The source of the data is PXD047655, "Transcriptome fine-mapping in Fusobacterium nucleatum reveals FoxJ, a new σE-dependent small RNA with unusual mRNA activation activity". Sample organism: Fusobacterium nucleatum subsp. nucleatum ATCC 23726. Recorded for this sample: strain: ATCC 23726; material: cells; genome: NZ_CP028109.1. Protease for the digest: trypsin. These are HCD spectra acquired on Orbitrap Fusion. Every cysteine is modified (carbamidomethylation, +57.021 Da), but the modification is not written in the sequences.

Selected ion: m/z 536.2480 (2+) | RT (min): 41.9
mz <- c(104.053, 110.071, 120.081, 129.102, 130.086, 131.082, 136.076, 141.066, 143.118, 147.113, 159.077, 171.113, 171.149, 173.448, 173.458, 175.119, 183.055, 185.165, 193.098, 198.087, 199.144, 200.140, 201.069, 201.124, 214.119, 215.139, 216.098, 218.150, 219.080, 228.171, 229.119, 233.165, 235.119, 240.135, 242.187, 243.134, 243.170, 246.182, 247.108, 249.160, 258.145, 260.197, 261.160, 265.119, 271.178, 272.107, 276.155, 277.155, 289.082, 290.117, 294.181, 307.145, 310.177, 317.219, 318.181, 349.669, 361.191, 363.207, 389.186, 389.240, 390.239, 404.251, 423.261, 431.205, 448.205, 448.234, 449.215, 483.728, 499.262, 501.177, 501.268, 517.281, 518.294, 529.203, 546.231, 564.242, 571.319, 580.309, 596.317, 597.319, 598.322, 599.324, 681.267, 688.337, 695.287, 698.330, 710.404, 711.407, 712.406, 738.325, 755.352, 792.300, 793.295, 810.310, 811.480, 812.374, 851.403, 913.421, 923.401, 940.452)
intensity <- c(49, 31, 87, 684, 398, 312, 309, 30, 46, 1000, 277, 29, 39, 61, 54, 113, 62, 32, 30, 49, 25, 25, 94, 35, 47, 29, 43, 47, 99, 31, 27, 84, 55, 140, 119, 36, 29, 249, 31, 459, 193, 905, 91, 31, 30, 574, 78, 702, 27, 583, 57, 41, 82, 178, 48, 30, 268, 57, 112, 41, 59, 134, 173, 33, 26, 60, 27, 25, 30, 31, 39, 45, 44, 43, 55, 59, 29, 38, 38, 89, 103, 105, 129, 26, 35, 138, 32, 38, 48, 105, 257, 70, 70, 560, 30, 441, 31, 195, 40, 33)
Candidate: SATGGYSCIR - 99%
Monoisotopic mass: 1070.4815 Da; Cleavages seen: 6 of 9; Source protein: glutamate formimidoyltransferase (ftcD, D5RDB8); Species: Fusobacterium nucleatum; Neutral mass: 1070.481 Da; Residues the ladder does not order: S1-A2, Y6-S7, C8-I9
Interpreted peaks:
131.08,a2
136.08,Y immonium
141.07,b2-H2O
159.08,b2
175.12,y1
271.18,y2-NH3
349.67,y5^2
431.21,y3-NH3
448.21,y8-H2O^2
448.23,y3
483.73,y9-H2O^2
698.33,y5
738.33,y6-NH3
755.35,y6
812.37,y7
913.42,y8
Probably mixed in: EYRDMDIK, charge 2, m/z 535.25; its peaks: y1 147.11, y2 260.20, b3 449.22, b4 564.24, b5 695.29, b6 810.31, y7 940.45